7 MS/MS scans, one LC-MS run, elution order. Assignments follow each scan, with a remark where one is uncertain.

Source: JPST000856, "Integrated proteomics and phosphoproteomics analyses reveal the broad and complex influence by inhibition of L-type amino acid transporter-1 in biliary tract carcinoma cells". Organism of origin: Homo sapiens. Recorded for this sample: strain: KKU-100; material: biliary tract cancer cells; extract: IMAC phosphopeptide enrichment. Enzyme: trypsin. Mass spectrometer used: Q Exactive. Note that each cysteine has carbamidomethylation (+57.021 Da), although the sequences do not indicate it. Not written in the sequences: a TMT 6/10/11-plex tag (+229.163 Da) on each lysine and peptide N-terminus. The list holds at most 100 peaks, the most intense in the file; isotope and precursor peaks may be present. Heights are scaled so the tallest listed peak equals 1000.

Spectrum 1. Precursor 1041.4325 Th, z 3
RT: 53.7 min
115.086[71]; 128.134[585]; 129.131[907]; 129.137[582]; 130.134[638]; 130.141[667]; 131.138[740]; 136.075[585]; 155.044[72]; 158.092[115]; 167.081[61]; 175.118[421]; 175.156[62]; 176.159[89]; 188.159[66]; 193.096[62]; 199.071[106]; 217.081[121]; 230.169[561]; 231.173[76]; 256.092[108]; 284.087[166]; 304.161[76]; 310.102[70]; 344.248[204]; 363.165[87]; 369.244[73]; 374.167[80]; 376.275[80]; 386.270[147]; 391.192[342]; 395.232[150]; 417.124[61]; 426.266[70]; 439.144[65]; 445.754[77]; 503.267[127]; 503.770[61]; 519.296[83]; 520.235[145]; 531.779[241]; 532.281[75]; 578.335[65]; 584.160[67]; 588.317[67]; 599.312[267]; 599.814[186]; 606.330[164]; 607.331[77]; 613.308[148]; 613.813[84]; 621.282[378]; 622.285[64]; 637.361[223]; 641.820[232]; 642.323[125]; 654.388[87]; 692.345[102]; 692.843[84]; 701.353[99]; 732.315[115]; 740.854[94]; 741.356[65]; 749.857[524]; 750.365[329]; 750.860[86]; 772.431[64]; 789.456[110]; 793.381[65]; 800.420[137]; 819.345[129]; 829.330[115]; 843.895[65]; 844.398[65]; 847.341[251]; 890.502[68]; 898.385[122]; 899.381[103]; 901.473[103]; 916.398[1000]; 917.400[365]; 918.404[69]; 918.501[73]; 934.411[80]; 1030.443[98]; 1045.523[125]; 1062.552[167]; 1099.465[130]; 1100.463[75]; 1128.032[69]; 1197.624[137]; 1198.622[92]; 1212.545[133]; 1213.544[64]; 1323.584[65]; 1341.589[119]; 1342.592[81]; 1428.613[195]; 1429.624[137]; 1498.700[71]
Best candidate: RGPNYTSGYGTN(+0.98)S(+79.97)ELS(+79.97)NPSETESER
Confidence in the match: 55%
Alternative assignments: RGPNYTSGYGTNS(+79.97)ELSNPS(+79.97)ETESER selected as M+1 (prob. 25%); RGPNYTSGYGTNSELS(+79.97)NPS(+79.97)ETESER selected as M+1 (prob. 10%); another sequence or form (prob. 10%)
Neutral mass: 3121.276 Da
Fragment ions (top candidate):
175.12: y1+
304.16: y2+
391.19: y3+
520.24: y4+
621.28: y5+
934.41: y8+
386.27: b1+
654.39: b4+
918.50: b6+
503.27: b7++
1062.55: b8+
531.78: b8++
613.31: b9++
641.82: b10++
692.35: b11++
1498.70: b12+
749.86: b12++
158.09: y1-NH3+
374.17: y3-NH3+
732.32: y6-H2O+
819.35: y7-H2O+
916.40: y8-H2O+
1030.44: y9-H2O+
426.27: b2-NH3+
637.36: b4-NH3+
800.42: b5-NH3+
901.47: b6-NH3+
1045.52: b8-NH3+
740.85: b12-H2O++
890.50: a6+
199.07: internal TN(+0.98)-H2O
217.08: internal TN(+0.98)
136.08: immonium Y
230.17: intact tag
128.13: reporter ion
129.13: reporter ion
129.14: reporter ion
130.13: reporter ion
130.14: reporter ion
131.14: reporter ion
231.17: intact tag isotope
503.77: b7++ isotope
532.28: b8++ isotope
613.81: b9++ isotope
622.29: y5+ isotope
642.32: b10++ isotope
692.84: b11++ isotope
741.36: b12-H2O++ isotope
750.37: b12++ isotope
750.86: b12++ 2nd isotope
917.40: y8-H2O+ isotope
918.40: y8-H2O+ 2nd isotope

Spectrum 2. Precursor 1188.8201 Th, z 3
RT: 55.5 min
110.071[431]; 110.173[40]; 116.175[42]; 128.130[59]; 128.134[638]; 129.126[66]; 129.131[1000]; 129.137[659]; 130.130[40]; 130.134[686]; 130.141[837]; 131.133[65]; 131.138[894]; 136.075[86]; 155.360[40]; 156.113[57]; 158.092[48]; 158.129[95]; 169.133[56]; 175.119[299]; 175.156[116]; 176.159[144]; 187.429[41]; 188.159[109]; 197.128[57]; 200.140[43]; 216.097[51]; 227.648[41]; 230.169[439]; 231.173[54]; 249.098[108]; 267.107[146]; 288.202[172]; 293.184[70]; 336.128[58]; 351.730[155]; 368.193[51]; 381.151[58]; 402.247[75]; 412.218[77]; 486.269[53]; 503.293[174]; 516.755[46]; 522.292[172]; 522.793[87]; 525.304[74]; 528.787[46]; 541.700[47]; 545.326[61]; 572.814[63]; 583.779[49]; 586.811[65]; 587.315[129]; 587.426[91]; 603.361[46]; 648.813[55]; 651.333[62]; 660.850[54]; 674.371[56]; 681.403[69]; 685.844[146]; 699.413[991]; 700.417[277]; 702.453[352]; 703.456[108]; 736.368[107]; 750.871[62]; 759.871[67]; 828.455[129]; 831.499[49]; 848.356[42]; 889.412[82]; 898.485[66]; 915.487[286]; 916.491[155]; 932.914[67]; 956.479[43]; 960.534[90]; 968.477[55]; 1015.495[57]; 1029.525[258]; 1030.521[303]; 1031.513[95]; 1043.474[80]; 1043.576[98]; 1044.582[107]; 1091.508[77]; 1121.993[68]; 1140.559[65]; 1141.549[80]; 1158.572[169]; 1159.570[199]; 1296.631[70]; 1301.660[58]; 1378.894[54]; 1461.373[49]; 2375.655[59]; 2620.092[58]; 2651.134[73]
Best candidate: KDEET(+79.97)EES(+79.97)EY(+79.97)DSEHENSEPVTNIR
Confidence in the match: 45%
Alternative assignments: KDEET(+79.97)EES(+79.97)EYDS(+79.97)EHENSEPVTNIR (prob. 25%); KDEET(+79.97)EESEY(+79.97)DS(+79.97)EHENSEPVTNIR (prob. 25%)
Neutral mass: 3563.438 Da
Fragment ions (top candidate):
175.12: y1+
288.20: y2+
402.25: y3+
503.29: y4+
699.41: y6+
828.46: y7+
915.49: y8+
1029.53: y9+
1158.57: y10+
587.43: b1+
702.45: b2+
351.73: b2++
831.50: b3+
960.53: b4+
1141.55: b5+
158.09: y1-NH3+
486.27: y4-NH3+
681.40: y6-H2O+
1140.56: y10-H2O+
1043.58: b5-H3PO4+
522.29: b5-H3PO4++
586.81: b6-H3PO4++
1301.66: b7-H3PO4+
651.33: b7-H3PO4++
169.13: internal PV-CO
197.13: internal PV
216.10: internal TN
249.10: internal EH-H2O
267.11: internal EH
381.15: internal HEN
412.22: internal PVTN
525.30: internal PVTNI
110.07: immonium H
136.08: immonium Y
230.17: intact tag
128.13: reporter ion
128.13: reporter ion
129.13: reporter ion
129.13: reporter ion
129.14: reporter ion
130.13: reporter ion
130.13: reporter ion
130.14: reporter ion
131.13: reporter ion
131.14: reporter ion
231.17: intact tag isotope
522.79: b5-H3PO4++ isotope
700.42: y6+ isotope
703.46: b2+ isotope
916.49: y8+ isotope
1030.52: y9+ isotope
1044.58: b5-H3PO4+ isotope
1159.57: y10+ isotope

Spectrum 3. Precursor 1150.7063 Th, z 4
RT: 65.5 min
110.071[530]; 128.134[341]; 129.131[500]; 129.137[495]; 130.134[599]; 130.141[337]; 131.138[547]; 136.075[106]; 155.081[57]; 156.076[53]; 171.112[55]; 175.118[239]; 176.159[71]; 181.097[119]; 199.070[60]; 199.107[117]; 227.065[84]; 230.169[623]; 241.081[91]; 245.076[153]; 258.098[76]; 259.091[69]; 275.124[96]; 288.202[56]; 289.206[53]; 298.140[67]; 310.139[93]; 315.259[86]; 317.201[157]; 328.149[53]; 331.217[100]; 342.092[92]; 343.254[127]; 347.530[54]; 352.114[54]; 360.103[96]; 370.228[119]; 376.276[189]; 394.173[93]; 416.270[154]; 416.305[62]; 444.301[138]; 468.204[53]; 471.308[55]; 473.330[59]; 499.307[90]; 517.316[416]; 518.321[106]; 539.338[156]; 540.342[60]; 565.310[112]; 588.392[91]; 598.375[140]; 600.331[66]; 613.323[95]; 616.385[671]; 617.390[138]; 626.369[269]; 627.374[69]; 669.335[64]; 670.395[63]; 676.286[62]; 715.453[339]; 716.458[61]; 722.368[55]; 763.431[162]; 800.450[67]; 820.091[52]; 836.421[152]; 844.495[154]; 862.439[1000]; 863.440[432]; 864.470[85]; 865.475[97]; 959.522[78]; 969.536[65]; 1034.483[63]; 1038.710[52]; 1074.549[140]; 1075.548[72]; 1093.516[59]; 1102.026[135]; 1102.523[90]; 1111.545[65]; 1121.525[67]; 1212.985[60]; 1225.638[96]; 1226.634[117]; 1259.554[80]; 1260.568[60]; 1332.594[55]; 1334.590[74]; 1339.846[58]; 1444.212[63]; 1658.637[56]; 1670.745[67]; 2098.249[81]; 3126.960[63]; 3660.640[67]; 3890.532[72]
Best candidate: SVTVVEDDEDEDGDDLLHHHHGS(+79.97)HCS(+79.97)S(+79.97)SGDPAEYNLR
Confidence in the match: 60%
Alternative assignments: SVTVVEDDEDEDGDDLLHHHHGSHCS(+79.97)S(+79.97)S(+79.97)GDPAEYNLR (prob. 10%); SVTVVEDDEDEDGDDLLHHHHGS(+79.97)HCS(+79.97)SS(+79.97)GDPAEYNLR (prob. 5%); another sequence or form (prob. 25%)
Neutral mass: 4598.796 Da
Fragment ions (top candidate):
175.12: y1+
288.20: y2+
565.31: y4+
862.44: y7+
1034.48: y9+
1121.53: y10+
317.20: b1+
416.27: b2+
517.32: b3+
616.39: b4+
715.45: b5+
844.50: b6+
959.52: b7+
1074.55: b8+
499.31: b3-H2O+
598.38: b4-H2O+
588.39: a4+
298.14: internal PAE
342.09: internal EDD-H2O
360.10: internal EDD
110.07: immonium H
136.08: immonium Y
230.17: intact tag
128.13: reporter ion
129.13: reporter ion
129.14: reporter ion
130.13: reporter ion
130.14: reporter ion
131.14: reporter ion
518.32: b3+ isotope
617.39: b4+ isotope
716.46: b5+ isotope
863.44: y7+ isotope
1075.55: b8+ isotope

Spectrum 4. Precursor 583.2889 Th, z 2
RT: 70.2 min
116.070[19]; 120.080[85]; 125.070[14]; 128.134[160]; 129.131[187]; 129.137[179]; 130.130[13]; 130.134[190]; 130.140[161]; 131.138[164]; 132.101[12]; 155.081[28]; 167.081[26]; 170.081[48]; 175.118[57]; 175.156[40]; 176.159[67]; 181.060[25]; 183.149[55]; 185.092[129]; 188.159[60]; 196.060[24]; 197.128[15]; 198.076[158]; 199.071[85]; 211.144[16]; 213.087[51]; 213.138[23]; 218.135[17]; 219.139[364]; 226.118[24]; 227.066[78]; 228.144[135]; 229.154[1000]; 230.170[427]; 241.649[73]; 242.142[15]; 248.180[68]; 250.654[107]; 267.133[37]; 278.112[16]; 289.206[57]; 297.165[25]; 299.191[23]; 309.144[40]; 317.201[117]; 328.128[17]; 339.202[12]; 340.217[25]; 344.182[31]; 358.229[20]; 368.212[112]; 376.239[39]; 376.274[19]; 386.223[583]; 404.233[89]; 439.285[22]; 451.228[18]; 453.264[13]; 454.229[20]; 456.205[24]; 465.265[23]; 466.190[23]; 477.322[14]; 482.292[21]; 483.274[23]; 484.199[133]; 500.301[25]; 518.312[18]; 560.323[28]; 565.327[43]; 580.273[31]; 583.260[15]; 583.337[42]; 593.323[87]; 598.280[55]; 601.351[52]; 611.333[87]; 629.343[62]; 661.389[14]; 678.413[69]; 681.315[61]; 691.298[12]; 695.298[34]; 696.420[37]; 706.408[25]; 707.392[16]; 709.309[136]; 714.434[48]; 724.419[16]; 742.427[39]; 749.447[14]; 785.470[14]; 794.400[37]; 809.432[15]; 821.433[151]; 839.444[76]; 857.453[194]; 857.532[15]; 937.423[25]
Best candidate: SS(+79.97)PQLDPL
Confidence in the match: 99%
PTMs: phosphorylation on S2; Matched intensity: 52%; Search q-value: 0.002; Neutral mass: 1164.563 Da
Fragment ions:
132.10: y1+
229.15: y2+
344.18: y3+
317.20: b1+
484.20: b2+
709.31: b4+
937.42: b6+
211.14: y2-H2O+
386.22: b2-H3PO4+
466.19: b2-H2O+
483.27: b3-H3PO4+
611.33: b4-H3PO4+
691.30: b4-H2O+
724.42: b5-H3PO4+
839.44: b6-H3PO4+
289.21: a1+
456.21: a2+
681.32: a4+
339.20: internal PQL
454.23: internal PQLD
230.17: intact tag
128.13: reporter ion
129.13: reporter ion
129.14: reporter ion
130.13: reporter ion
130.13: reporter ion
130.14: reporter ion
131.14: reporter ion

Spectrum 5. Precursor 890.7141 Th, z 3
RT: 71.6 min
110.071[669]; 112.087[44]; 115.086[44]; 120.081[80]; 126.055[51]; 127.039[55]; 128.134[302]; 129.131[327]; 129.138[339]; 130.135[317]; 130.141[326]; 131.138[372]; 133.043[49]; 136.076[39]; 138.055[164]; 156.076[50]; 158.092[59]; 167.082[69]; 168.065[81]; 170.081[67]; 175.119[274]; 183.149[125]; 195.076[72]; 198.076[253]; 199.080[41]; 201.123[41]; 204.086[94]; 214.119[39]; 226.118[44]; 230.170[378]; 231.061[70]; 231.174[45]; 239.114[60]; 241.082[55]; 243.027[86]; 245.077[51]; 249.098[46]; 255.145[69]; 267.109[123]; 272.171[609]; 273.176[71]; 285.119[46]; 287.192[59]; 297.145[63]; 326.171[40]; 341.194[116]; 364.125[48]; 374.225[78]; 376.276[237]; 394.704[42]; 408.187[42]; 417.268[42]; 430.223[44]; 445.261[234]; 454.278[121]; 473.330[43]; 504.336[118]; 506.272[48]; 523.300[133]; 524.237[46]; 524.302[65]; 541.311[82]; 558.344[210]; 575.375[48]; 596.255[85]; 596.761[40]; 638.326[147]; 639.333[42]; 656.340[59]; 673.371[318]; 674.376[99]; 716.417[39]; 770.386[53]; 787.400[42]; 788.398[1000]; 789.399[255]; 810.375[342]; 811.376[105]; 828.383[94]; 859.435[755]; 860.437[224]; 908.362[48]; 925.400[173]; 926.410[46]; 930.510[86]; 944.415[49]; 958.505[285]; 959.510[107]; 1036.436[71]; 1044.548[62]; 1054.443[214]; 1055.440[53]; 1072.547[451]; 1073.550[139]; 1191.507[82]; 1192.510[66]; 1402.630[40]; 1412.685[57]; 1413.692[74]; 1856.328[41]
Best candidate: GSALDDAVNPLHEN(+0.98)GDDS(+79.97)LS(+79.97)PR selected as M+1
Confidence in the match: 75%
Alternative assignments: GSALDDAVNPLHENGDDS(+79.97)LS(+79.97)PR selected as M+2 (prob. 15%)
Neutral mass: 2669.120 Da (M+1 peak)
Fragment ions (top candidate):
175.12: y1+
272.17: y2+
287.19: b1+
374.23: b2+
445.26: b3+
558.34: b4+
673.37: b5+
788.40: b6+
859.44: b7+
958.51: b8+
1072.55: b9+
158.09: y1-NH3+
255.15: y2-NH3+
341.19: y3-H3PO4+
454.28: y4-H3PO4+
770.39: b6-H2O+
417.27: a3+
930.51: a8+
1044.55: a9+
214.12: internal VN
231.06: internal DD
239.11: internal HE-CO
245.08: internal EN(+0.98)
249.10: internal HE-H2O
267.11: internal HE
110.07: immonium H
112.09: immonium R-NH3
230.17: intact tag
128.13: reporter ion
129.13: reporter ion
129.14: reporter ion
130.14: reporter ion
130.14: reporter ion
131.14: reporter ion
231.17: intact tag isotope
273.18: y2+ isotope
674.38: b5+ isotope
789.40: b6+ isotope
860.44: b7+ isotope
959.51: b8+ isotope
1073.55: b9+ isotope

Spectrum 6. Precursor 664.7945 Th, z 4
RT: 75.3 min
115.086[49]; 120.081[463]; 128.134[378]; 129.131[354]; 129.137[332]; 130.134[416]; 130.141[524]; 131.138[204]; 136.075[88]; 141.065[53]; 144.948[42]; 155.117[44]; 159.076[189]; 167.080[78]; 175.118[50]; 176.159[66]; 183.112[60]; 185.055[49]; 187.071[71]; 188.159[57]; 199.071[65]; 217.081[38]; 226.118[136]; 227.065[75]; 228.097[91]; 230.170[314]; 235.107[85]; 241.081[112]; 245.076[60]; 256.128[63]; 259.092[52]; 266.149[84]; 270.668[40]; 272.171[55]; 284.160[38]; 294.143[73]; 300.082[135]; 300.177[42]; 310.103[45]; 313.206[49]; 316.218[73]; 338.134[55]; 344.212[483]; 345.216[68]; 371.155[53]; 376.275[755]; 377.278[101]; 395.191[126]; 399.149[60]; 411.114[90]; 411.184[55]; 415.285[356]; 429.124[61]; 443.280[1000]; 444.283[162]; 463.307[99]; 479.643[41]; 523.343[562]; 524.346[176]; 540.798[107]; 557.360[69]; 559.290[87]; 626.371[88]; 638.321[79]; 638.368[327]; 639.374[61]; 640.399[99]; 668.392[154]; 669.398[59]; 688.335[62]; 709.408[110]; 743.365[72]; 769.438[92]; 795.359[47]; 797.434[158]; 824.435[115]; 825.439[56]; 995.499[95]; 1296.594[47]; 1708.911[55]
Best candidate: NVPQEES(+79.97)LEDS(+79.97)DVDADFK selected as M+1
Confidence in the match: 99%
PTMs: phosphorylation on S7 and phosphorylation on S11; Matched intensity: 75%; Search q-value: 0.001; Neutral mass: 2655.149 Da (M+1 peak)
Fragment ions:
376.28: y1+
523.34: y2+
638.37: y3+
709.41: y4+
824.44: y5+
344.21: b1+
443.28: b2+
668.39: b4+
797.43: b5+
995.50: b7-H3PO4+
316.22: a1+
415.29: a2+
640.40: a4+
769.44: a5+
159.08: internal DA-CO
187.07: internal DA
217.08: internal ED-CO
226.12: internal PQ
227.07: internal ED-H2O
241.08: internal EE-H2O
245.08: internal ED
259.09: internal EE
120.08: immonium F
230.17: intact tag
128.13: reporter ion
129.13: reporter ion
129.14: reporter ion
130.13: reporter ion
130.14: reporter ion
131.14: reporter ion
345.22: b1+ isotope
377.28: y1+ isotope
444.28: b2+ isotope
524.35: y2+ isotope
639.37: y3+ isotope
669.40: b4+ isotope
825.44: y5+ isotope

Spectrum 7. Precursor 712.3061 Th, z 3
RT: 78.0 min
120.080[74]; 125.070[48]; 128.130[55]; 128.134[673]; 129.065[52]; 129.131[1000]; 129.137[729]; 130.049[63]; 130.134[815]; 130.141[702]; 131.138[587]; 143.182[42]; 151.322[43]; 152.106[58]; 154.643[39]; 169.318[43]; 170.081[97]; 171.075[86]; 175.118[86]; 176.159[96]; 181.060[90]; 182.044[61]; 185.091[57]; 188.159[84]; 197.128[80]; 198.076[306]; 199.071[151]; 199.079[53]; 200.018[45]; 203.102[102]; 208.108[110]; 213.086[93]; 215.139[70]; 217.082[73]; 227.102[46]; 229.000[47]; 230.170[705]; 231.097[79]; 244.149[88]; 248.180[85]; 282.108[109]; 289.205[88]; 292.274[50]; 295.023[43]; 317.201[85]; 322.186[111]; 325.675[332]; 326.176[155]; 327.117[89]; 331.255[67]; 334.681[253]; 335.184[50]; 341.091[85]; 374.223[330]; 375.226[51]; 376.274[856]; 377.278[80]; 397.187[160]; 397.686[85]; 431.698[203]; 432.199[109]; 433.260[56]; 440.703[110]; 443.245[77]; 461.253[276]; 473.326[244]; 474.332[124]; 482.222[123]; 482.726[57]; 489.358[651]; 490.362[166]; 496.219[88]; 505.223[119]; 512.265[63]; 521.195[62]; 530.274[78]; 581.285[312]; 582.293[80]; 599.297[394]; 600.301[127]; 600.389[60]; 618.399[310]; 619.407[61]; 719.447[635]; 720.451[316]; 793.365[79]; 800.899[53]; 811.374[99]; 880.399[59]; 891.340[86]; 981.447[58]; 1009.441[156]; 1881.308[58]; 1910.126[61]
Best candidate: SGSS(+79.97)S(+79.97)PDS(+79.97)EITELK
Confidence in the match: 95%
PTMs: phosphorylation on S4, phosphorylation on S5 and phosphorylation on S8; Matched intensity: 57%; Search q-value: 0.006; Neutral mass: 2133.896 Da
Fragment ions:
376.27: y1+
489.36: y2+
618.40: y3+
719.45: y4+
317.20: b1+
374.22: b2+
461.25: b3+
600.39: y3-H2O+
443.25: b3-H2O+
530.27: b4-H3PO4+
289.21: a1+
433.26: a3+
230.17: intact tag
128.13: reporter ion
128.13: reporter ion
129.13: reporter ion
129.14: reporter ion
130.13: reporter ion
130.14: reporter ion
131.14: reporter ion
375.23: b2+ isotope
377.28: y1+ isotope
490.36: y2+ isotope
619.41: y3+ isotope
720.45: y4+ isotope